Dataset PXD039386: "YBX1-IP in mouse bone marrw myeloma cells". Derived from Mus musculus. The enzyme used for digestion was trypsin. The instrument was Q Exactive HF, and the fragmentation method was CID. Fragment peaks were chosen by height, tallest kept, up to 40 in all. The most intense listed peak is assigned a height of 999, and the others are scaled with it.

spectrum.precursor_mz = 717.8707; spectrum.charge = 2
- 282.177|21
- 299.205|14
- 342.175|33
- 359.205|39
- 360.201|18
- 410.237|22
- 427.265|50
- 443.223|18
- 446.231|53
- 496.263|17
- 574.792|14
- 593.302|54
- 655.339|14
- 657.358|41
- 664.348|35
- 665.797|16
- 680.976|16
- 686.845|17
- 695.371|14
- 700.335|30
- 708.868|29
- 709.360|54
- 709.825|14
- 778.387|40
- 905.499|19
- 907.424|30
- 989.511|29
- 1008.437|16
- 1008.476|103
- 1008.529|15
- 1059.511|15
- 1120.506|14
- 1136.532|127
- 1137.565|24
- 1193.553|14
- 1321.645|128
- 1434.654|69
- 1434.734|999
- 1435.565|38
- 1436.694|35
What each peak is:
359.205  y3 +PSR
446.231  y4 +S
593.302  y5 +F
664.348  y6 +A
778.387  y7 +N
907.424  y8 +E
1008.476  y9 +T
1136.532  y10 +Q
1321.645  y11 +K(cam)
299.205  b2 +LK(cam)
427.265  b3 +Q
657.358  b5 +TE
989.511  b8 +NAF
342.175  y3-17
282.177  b2-17
410.237  b3-17
1059.511  b9-17
708.868  precursor-18^2+
709.360  precursor-17^2+
1434.734  precursor
Rank 1: LK(cam)QTENAFSPSR - toss-up; alternatively (cam)-LKQTENAFSPSR - long shot
Protein's organism: Mus musculus